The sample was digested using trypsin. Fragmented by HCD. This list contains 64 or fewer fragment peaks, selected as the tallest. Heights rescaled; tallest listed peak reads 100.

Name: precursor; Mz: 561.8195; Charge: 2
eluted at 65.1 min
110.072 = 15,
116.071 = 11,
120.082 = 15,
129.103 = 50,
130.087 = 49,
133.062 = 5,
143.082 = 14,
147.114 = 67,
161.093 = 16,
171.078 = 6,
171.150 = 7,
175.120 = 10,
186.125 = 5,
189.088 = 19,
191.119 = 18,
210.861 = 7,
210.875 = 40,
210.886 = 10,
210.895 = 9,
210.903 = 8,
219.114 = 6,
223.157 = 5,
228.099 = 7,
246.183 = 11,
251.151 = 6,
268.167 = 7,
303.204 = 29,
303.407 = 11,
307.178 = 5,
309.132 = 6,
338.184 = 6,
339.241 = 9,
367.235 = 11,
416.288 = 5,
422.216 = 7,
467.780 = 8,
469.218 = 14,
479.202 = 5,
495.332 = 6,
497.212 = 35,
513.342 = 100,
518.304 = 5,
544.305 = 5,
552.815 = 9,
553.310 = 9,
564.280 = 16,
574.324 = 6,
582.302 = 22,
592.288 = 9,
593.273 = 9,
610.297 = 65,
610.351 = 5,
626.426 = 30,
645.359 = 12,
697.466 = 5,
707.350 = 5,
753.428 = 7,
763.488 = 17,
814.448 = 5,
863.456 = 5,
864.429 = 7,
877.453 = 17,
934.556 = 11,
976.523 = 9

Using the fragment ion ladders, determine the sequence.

A neutral mass of 1121.624 Da follows from the precursor at m/z 561.8195 with charge 2+.

The y series goes from the C-terminus, and its starting value is water plus a proton (19.018):
y1 147.114: +128.096 = K
y2 246.183: +99.069 = V
y3 303.204: +57.021 = G
y4 416.288: +113.084 = L/I
y5 513.342: +97.054 = P
y6 626.426: +113.084 = L/I
y7 763.488: +137.062 = H
y9 934.556: +171.068 = a gap, perhaps G + N
Interval from the last y ion to the full peptide (MH+): 188.08 = a gap, perhaps G + M, or S + T

b-ion series, N-terminus onward, starting at 1.007 (a proton):
b2 189.088: +188.081 = a gap, perhaps G + M, or S + T
b 497.212: +308.124 = a stretch of undetermined residues
b 610.297: +113.085 = L/I
b 707.350: +97.053 = P
b 877.453: +170.103 = a gap, perhaps A + V, or G + L/I
b 976.523: +99.070 = V
From: last b ion; to: whole peptide (MH+ - H2O); difference: 128.10 = K

Together the steps give [188.081 Da][171.068 Da]HLPLGVK, with each open stretch written as its mass. L = Leu or Ile.

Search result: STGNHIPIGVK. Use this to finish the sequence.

188.081 = ST (calculated 188.080)
171.068 = GN (calculated 171.064)
Whole peptide: calculated 1121.619 Da, measured 1121.624.

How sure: 0.99
Explained peaks: 513.342 is y_5; 147.114 is y_1; 610.297 is b_6; 129.103 is y_1-H2O; 130.087 is y_1-NH3; 497.212 is b_5; 626.426 is y_6; 303.204 is y_3; 582.302 is a_6; 189.088 is b_2; 877.453 is b_9; 763.488 is y_7; 161.093 is a_2; 110.072 is imm H; 469.218 is a_5; 934.556 is y_9; 246.183 is y_2; 367.235 is PIGV internal; 553.310 is precursor-NH3^2; 593.273 is b_6-NH3; 552.815 is precursor-H2O^2; 592.288 is b_6-H2O; 976.523 is b_10; 467.780 is y_9^2; 268.167 is PIG internal; 422.216 is GNHI internal; 228.099 is b_3-H2O; 251.151 is HI internal; 171.078 is b_2-H2O; 309.132 is GNH internal; 416.288 is y_4; 479.202 is b_5-H2O; 518.304 is y_10^2; 223.157 is HI-CO internal; 707.350 is b_7